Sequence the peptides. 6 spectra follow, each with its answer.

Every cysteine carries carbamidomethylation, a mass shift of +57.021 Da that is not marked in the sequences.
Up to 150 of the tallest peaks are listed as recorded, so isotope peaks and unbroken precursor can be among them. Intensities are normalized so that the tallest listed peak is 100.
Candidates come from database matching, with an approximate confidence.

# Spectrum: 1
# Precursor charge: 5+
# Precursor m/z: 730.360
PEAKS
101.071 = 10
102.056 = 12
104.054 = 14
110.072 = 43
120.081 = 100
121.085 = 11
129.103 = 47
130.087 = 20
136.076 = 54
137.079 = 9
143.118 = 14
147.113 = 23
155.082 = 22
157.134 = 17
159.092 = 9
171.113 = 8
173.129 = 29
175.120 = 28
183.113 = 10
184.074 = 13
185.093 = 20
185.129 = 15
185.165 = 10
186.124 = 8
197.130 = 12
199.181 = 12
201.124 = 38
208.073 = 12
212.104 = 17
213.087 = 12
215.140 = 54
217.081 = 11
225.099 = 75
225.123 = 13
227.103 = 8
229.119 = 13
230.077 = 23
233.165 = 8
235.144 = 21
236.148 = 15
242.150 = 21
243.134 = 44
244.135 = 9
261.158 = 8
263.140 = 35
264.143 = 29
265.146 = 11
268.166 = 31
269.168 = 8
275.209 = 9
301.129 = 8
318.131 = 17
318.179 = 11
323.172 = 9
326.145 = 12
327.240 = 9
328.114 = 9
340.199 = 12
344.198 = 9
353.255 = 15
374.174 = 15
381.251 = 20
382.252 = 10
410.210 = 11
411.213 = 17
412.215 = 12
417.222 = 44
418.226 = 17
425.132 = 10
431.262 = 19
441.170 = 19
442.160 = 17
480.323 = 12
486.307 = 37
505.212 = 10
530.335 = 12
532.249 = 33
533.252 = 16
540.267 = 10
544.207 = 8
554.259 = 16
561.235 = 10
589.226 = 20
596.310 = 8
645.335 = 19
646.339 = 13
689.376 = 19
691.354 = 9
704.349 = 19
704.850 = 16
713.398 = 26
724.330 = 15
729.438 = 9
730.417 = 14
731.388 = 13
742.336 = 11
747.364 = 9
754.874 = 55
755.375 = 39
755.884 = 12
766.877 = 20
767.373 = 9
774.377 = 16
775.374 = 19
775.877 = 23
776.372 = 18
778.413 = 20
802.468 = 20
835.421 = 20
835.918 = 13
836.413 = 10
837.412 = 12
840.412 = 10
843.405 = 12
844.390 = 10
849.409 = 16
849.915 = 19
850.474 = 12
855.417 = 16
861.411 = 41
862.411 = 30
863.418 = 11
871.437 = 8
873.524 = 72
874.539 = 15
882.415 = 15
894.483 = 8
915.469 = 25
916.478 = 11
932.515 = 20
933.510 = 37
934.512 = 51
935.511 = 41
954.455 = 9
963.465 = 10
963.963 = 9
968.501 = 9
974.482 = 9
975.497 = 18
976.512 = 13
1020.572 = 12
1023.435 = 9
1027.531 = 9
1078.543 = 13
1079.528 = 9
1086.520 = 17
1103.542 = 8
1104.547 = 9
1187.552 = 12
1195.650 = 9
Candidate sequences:
  SHTDITSLIVSHDSGFLDNVTTDIYHYEPNKK via the M+1 peak	0.95
PTMs: none | Formula: C161H244N42O55 | Share of listed intensity explained: 36% | Cleavages seen: 20 of 31 | From protein: Elongation factor 3 (NCU09903, Q7S0E4) | Order taken from the database: S1-H2, T6-S7, V10-S14, L17-D18, N19-V20, T22-D23, Y27-E28, P29-N30
Matched peaks: immonium F = 120.081, b2 = 225.099, y12++ = 754.874, immonium Y = 136.076, y1-H2O = 129.103, immonium H = 110.072, y12++ iso1 = 755.375, y4 = 486.307, y7 = 915.469, y1 = 147.113, b15++ = 775.877, y4-NH3++ = 235.144, y1-NH3 = 130.087, y6 = 778.413, b15-H2O++ = 766.877, y11++ = 704.349, b16++ iso1 = 849.915, b4 = 441.170, b15++ iso1 = 776.372, y16++ = 975.497, internal TTD = 318.131, b8 = 855.417, b5 = 554.259, b16++ = 849.409, y11++ iso1 = 704.850, b7-H2O = 724.330, y8 = 1078.543, b8-H2O = 837.412, immonium E = 102.056, internal PNK = 340.199, b3 = 326.145, immonium F iso1 = 121.085, y7 iso1 = 916.478, internal GFL = 318.179, b7 = 742.336, b16-H2O++ = 840.412, b18++ = 963.465, b9 = 968.501, b18++ iso1 = 963.963, b15-H2O++ iso1 = 767.373, y2 = 275.209, b14++ = 747.364, b18-H2O++ = 954.455, immonium Y iso1 = 137.079, y9++ = 596.310

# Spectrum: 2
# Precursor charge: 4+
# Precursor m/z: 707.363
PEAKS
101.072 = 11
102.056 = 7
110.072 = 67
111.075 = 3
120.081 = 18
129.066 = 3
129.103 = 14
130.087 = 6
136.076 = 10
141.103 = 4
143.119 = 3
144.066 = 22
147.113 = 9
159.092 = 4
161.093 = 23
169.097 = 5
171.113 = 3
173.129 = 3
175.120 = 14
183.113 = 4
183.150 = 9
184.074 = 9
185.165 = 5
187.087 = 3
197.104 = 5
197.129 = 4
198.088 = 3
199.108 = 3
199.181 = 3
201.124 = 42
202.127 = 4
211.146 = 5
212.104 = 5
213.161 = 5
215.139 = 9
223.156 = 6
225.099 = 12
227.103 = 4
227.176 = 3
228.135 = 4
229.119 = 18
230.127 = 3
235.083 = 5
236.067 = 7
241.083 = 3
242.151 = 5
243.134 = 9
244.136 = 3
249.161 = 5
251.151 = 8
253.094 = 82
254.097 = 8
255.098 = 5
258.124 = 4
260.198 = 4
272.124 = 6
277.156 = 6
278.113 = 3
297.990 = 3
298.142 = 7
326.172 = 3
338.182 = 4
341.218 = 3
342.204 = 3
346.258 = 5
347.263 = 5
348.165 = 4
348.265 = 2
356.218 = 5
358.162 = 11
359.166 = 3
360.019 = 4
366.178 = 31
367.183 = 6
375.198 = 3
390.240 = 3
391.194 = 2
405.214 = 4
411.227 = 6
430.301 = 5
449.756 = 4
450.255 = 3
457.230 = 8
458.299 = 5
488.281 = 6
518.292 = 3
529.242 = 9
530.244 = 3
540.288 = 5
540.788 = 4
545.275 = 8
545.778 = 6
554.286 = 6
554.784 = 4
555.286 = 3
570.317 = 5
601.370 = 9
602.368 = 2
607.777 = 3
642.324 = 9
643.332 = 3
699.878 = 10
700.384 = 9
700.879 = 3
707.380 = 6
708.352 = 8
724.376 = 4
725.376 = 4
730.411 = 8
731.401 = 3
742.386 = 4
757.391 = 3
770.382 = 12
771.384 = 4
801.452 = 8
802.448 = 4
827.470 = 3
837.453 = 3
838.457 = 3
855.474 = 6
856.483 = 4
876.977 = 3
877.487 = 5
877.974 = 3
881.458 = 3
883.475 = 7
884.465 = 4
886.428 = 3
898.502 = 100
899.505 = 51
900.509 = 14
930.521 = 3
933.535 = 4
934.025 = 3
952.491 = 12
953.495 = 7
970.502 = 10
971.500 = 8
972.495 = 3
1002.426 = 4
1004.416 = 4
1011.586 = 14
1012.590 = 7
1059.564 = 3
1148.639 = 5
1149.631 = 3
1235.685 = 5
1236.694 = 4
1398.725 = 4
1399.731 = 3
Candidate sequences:
  DIEVLVQSAVEEDPELEKQEDGLIK via the M+1 peak	0.90
PTMs: none | Formula: C122H201N29O47 | Share of listed intensity explained: 15% | Cleavages seen: 13 of 24 | From protein: Microtubule-associated protein RP/EB family member 1 (NCU00243, Q7RZW8) | Order taken from the database: D1-I2, V6-S8, A9-V10, P14-L16, K18-D21, G22-L23
Matched peaks: a2 = 201.124, b2 = 229.119, y1-H2O = 129.103, b3 = 358.162, immonium Q = 101.072, y12++ = 699.878, y1 = 147.113, y12++ iso1 = 700.384, b4 = 457.230, immonium E = 102.056, y1-NH3 = 130.087, y4 = 430.301, b5 = 570.317, y2 = 260.198, a8 = 856.483, a2 iso1 = 202.127, b8 = 884.465, y8 = 930.521, y13++ = 757.391, y15++ = 886.428, y9 = 1059.564, b3 iso1 = 359.166

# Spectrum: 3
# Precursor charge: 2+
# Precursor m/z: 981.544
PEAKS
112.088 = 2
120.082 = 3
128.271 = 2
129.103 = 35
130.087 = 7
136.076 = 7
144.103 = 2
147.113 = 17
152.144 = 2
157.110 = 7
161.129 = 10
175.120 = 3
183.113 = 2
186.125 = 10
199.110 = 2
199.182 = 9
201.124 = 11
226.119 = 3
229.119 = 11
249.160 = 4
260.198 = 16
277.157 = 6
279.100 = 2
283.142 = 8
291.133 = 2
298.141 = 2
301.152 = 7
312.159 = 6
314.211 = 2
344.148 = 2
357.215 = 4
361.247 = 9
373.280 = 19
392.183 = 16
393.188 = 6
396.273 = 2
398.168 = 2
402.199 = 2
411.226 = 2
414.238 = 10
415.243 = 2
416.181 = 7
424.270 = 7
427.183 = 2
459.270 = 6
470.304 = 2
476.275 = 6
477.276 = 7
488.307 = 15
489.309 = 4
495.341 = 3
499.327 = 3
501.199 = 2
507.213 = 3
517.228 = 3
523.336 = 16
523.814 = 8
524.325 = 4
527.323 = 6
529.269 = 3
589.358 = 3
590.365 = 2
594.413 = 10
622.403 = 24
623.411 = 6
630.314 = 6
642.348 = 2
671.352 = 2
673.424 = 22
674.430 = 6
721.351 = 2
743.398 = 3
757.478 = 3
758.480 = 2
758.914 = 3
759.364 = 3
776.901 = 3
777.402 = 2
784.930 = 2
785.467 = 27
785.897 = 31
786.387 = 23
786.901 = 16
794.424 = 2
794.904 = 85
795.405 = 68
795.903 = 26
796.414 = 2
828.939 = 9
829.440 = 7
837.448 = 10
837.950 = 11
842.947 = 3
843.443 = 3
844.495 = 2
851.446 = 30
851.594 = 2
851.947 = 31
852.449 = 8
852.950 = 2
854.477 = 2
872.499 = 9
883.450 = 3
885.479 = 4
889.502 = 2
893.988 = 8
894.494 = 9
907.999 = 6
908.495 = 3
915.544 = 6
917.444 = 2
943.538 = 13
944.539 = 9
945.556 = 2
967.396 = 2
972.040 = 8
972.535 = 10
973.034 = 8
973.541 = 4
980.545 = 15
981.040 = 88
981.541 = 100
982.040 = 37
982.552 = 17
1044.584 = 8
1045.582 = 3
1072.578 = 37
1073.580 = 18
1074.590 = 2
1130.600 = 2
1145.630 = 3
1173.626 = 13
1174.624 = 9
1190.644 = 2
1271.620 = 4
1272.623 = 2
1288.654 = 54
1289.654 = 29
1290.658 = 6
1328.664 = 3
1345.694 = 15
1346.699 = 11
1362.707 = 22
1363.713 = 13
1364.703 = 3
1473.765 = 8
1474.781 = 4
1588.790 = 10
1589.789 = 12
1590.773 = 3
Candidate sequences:
  RGPLVVYSAETDGKDLIK via the M+1 peak	0.99
PTMs: none | Formula: C87H145N23O28 | Share of listed intensity explained: 74% | Cleavages seen: 13 of 17 | From protein: 60S ribosomal protein L4-A (NCU03757, Q1K7B7) | Order taken from the database: R1-L4, G13-K14
Matched peaks: parent++ iso1 = 981.541, parent++ = 981.040, b15++ = 794.904, b15++ iso1 = 795.405, b12 = 1288.654, parent++ iso2 = 982.040, b10 = 1072.578, y1-H2O = 129.103, b15-H2O++ = 785.897, b16++ iso1 = 851.947, b16++ = 851.446, b12 iso1 = 1289.654, b7 = 785.467, b15++ iso2 = 795.903, b6 = 622.403, b15-NH3++ = 786.387, y6 = 673.424, y3 = 373.280, b10 iso1 = 1073.580, y1 = 147.113, y2 = 260.198, b5 = 523.336, y4 = 488.307, b9 = 943.538, b11 = 1173.626, b15 iso1 = 1589.789, internal DL = 229.119, internal DL-CO = 201.124, parent-H2O++ iso1 = 972.535, b15 = 1588.790, a6 = 594.413, internal GK = 186.125, internal GKDL = 414.238, b11 iso1 = 1174.624, y17-H2O++ iso1 = 894.494, b8 = 872.499, b9 iso1 = 944.539, b16++ iso2 = 852.449, parent-H2O++ iso2 = 973.034, parent-H2O++ = 972.040, y17-H2O++ = 893.988, b14 = 1473.765, a10 = 1044.584, immonium Y = 136.076, b4 = 424.270, internal DGKD = 416.181, y1-NH3 = 130.087, internal DGK = 301.152, b6 iso1 = 623.411, a9 = 915.544, y6 iso1 = 674.430, b12 iso2 = 1290.658, y4 iso1 = 489.309, internal KDL = 357.215, b12-NH3 = 1271.620, b14 iso1 = 1474.781, parent-H2O++ iso3 = 973.541, a5 = 495.341, a11 = 1145.630, b13-NH3 = 1328.664, a10 iso1 = 1045.582, b12-NH3 iso1 = 1272.623, b16++ iso3 = 852.950, a4 = 396.273, y8 = 889.502, b10 iso2 = 1074.590, internal GKDL iso1 = 415.243, immonium R-NH3 = 112.088, internal TDGK = 402.199

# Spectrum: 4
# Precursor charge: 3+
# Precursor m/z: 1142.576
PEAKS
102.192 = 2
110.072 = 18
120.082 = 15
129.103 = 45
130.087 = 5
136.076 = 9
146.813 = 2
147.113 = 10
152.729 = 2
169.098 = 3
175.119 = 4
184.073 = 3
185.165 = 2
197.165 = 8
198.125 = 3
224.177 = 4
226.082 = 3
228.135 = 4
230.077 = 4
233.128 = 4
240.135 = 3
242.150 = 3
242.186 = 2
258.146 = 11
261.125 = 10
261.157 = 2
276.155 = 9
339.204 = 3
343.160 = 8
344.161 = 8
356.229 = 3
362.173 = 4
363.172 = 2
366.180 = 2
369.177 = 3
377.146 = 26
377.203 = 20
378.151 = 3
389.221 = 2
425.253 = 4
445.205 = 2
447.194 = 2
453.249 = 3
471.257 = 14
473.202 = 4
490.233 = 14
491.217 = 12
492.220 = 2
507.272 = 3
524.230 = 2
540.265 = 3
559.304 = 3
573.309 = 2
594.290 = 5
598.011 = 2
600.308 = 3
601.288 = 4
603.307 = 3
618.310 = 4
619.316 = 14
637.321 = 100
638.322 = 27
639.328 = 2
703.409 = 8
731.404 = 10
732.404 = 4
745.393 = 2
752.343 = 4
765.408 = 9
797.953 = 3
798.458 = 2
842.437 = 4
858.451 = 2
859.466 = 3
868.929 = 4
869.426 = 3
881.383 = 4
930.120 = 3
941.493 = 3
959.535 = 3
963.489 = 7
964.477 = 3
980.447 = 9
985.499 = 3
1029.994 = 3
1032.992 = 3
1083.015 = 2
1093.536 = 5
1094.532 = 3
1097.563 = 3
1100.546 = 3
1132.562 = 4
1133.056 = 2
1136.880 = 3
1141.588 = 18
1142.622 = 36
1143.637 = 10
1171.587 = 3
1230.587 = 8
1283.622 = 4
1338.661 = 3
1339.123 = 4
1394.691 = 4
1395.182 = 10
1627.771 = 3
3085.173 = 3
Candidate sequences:
  KINDFIQVSDVEGLEHGAQLHLVEDPYTEK via the M+2 peak	0.99
PTMs: none | Formula: C152H235N39O51 | Share of listed intensity explained: 68% | Cleavages seen: 18 of 29 | From protein: Clustered mitochondria protein homolog (clu1, Q7RY84) | Order taken from the database: K1-I2, F5-I6, V8-D10, E12-E15, H16-L20
Matched peaks: y5 = 637.321, y1-H2O = 129.103, y5 iso1 = 638.322, internal NDF = 377.146, y3 = 377.203, immonium H = 110.072, immonium F = 120.082, b4 = 471.257, y5-H2O = 619.316, y2-H2O = 258.146, b6 = 731.404, y1 = 147.113, internal PY = 261.125, y25-NH3++ = 1395.182, y8 = 980.447, y2 = 276.155, immonium Y = 136.076, y10 = 1230.587, internal PYT-H2O = 344.161, internal IND = 343.160, a6 = 703.409, y9 = 1093.536, y1-NH3 = 130.087, b5-NH3 = 601.288, y25-H2O++ = 1394.691, y15++ = 868.929, internal PY-CO = 233.128, internal ND = 230.077, y7 = 881.383, y6 = 752.343, internal IN = 228.135, y20++ = 1132.562, internal PYT = 362.173, b2-H2O = 224.177, b6 iso1 = 732.404, b7-NH3 = 842.437, b3 = 356.229, internal NDF iso1 = 378.151, b20++ = 1097.563, y15++ iso1 = 869.426, internal IQ = 242.150, b4-H2O = 453.249, y24-NH3++ = 1338.661, b3-NH3 = 339.204, y4 = 540.265, b8-NH3 = 941.493, b7 = 859.466, b5-H2O = 600.308, y9 iso1 = 1094.532, b2 = 242.186, y19++ = 1083.015, y20++ iso1 = 1133.056, y5 iso2 = 639.328, internal FIQ = 389.221, internal FI = 261.157

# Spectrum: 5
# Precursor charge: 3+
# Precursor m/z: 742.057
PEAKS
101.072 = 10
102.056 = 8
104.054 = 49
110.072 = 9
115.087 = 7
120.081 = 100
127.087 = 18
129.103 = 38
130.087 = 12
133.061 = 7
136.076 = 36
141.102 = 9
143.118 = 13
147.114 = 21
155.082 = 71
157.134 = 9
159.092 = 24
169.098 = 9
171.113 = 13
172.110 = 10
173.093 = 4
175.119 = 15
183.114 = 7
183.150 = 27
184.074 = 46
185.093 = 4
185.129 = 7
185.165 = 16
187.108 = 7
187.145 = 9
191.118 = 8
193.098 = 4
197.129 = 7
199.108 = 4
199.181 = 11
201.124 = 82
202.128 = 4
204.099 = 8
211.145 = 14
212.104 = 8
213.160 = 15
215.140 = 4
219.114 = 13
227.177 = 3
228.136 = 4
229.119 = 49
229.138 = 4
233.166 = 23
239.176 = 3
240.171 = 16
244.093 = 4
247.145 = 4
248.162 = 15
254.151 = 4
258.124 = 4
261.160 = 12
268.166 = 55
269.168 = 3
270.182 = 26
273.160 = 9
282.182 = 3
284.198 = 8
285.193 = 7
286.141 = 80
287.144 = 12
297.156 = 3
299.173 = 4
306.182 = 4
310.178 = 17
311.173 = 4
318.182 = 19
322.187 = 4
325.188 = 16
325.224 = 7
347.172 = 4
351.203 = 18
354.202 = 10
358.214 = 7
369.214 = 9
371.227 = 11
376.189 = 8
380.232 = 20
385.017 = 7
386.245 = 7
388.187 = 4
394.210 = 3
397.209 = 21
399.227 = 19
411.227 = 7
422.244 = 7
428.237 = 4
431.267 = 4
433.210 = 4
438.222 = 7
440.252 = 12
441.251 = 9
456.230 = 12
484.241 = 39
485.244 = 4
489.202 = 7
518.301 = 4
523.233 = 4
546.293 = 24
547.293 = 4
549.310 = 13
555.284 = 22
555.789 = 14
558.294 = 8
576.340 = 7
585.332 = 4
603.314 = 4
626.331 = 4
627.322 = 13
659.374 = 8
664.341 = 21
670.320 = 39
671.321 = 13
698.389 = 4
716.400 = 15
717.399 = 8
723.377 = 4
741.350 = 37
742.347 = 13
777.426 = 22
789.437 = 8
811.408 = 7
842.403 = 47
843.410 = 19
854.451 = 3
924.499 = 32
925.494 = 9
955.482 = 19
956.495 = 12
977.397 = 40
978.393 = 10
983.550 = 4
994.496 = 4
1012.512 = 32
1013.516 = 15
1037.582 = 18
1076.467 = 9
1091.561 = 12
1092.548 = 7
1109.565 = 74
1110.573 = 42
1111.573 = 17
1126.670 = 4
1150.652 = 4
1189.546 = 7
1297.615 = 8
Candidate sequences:
  DLGLFLGPLGMPGLTAWSSYK via the M+1 peak	0.99
PTMs: none | Formula: C105H159N23O28S | Share of listed intensity explained: 63% | Cleavages seen: 17 of 20 | From protein: Dehydrogenase FUB6 (mig-4, Q7S2T5) | Order taken from the database: D1-L2, P8-L9, T15-A16
Matched peaks: immonium F = 120.081, a2 = 201.124, b3 = 286.141, y10 = 1109.565, internal GP = 155.082, internal LGP = 268.166, b2 = 229.119, immonium M = 104.054, y7 = 842.403, y10 iso1 = 1110.573, y5 = 670.320, y4 = 484.241, y1-H2O = 129.103, immonium Y = 136.076, y9 = 1012.512, internal PL-CO = 183.150, immonium W = 159.092, b5 = 546.293, internal LF-CO = 233.166, y10++ = 555.284, y3 = 397.209, y1 = 147.114, y8 = 955.482, y7 iso1 = 843.410, b4 = 399.227, internal GLF = 318.182, internal GP-CO = 127.087, y2 = 310.178, y10 iso2 = 1111.573, internal GPLG = 325.188, b7 = 716.400, y9 iso1 = 1013.516, internal PL = 211.145, y10++ iso1 = 555.789, internal LG-CO = 143.118, y5 iso1 = 671.321, internal LG = 171.113, internal LF = 261.160, y10-H2O = 1091.561, b3 iso1 = 287.144, y1-NH3 = 130.087, internal PGLTA = 440.252, a4 = 371.227, internal LT-CO = 187.145, internal PGLT = 369.214, y12 = 1297.615, b6 = 659.374, b7 iso1 = 717.399, internal LGL = 284.198, internal LT-H2O = 197.129, y10-NH3 = 1092.548, internal PGLTAW = 626.331, a5 = 518.301, b10 = 983.550, y3++ = 199.108, y4 iso1 = 485.244, internal TA = 173.093, b5 iso1 = 547.293, y9-H2O = 994.496, internal AW = 258.124, internal LGLF = 431.267, a2 iso1 = 202.128, internal LT = 215.140, b7-H2O = 698.389, internal LGP iso1 = 269.168

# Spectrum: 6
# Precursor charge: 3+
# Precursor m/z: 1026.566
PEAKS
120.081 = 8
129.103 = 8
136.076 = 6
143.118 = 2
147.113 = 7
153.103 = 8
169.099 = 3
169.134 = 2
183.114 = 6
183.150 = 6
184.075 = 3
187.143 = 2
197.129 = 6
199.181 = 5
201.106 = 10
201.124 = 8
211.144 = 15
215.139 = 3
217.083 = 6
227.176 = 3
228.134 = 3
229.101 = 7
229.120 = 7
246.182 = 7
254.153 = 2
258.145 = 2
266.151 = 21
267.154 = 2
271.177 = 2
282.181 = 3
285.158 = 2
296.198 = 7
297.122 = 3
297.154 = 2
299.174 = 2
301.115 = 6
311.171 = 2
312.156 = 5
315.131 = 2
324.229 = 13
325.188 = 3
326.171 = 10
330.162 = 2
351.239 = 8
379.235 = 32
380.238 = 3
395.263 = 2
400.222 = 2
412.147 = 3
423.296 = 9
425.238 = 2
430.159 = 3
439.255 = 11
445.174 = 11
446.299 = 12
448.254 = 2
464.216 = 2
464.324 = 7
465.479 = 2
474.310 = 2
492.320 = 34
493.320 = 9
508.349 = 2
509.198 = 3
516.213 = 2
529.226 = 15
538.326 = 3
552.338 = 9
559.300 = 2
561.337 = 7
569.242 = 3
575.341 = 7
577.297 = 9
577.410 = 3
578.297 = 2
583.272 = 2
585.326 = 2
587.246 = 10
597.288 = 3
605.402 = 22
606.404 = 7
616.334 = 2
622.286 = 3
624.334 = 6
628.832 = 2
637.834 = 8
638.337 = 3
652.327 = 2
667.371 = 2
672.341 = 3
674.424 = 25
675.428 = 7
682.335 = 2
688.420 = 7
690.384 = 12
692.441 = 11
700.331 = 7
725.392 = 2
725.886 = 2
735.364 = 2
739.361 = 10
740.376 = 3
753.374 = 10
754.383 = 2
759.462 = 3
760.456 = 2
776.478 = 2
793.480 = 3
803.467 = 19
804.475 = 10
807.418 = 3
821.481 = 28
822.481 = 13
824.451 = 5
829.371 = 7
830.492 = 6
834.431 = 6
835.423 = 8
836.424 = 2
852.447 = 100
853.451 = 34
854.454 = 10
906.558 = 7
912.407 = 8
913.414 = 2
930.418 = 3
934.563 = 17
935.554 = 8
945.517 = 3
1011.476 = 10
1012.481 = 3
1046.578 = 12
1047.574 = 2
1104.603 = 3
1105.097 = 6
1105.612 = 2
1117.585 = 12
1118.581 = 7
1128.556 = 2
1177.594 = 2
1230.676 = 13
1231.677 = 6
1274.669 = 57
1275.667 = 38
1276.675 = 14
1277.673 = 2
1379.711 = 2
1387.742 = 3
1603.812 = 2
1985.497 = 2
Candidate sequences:
  VEGQDPLIPPALLISEIPM[+15.9949]TDAALETVVK via the M+2 peak	0.85
  VEGQDPLIPP[+15.9949]ALLISEIPMTDAALETVVK via the M+2 peak	0.05
  VEGQDPLIP[+15.9949]PALLISEIPMTDAALETVVK via the M+2 peak	0.05
PTMs: oxidation on M19 | Formula: C138H231N31O45S | Share of listed intensity explained: 45% | Cleavages seen: 15 of 28 | From protein: Phospho-2-dehydro-3-deoxyheptonate aldolase (aro-6, Q7S715) | Order taken from the database: V1-E2, G3-D5, P6-L7, P9-A11, L13-M19, T26-V27
Matched peaks (best match): b8 = 852.447, internal PPALL = 492.320, b8 iso1 = 853.451, internal IPPA = 379.235, internal PPALLI = 605.402, internal PPA = 266.151, b5 = 529.226, b12 = 1230.676, internal PLI = 324.229, b11 = 1117.585, y10 = 1046.578, y4 = 446.299, internal DPLI = 439.255, b7 = 739.361, internal DPL = 326.171, b8 iso2 = 854.454, internal PPALL iso1 = 493.320, b8-NH3 = 835.423, y1-H2O = 129.103, a2 = 201.124, y6 = 688.420, y2 = 246.182, b11 iso1 = 1118.581, y1 = 147.113, internal PPALLI iso1 = 606.404, y5 = 575.341, b2 = 229.120, internal GQD = 301.115, y8 = 830.492, b12 iso1 = 1231.677, b8-H2O = 834.431, a8 = 824.451, y9 = 945.517, y7 = 759.462, internal EGQ-H2O = 297.122, y4-NH3++ = 215.139, internal IPPA iso1 = 380.238, internal EGQD = 430.159, internal PAL = 282.181, internal PALLI = 508.349, internal PPA iso1 = 267.154, internal PALL = 395.263, b8-NH3 iso1 = 836.424, y10 iso1 = 1047.574, a3 = 258.145, internal EGQ = 315.131

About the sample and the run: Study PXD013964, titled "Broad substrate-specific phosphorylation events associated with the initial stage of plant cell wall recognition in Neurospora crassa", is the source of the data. The origin of the sample is Neurospora crassa. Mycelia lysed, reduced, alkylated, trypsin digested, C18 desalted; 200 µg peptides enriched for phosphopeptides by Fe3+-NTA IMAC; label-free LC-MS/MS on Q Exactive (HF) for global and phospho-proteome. Conditions of this sample: strain: FGSC 2489; genotype: wild type; medium: Vogel's salts, pre-grown on 2% sucrose; treatment: cellobiose; dose: 0.5%; time: 2 minute. Peptides were produced with trypsin as the protease.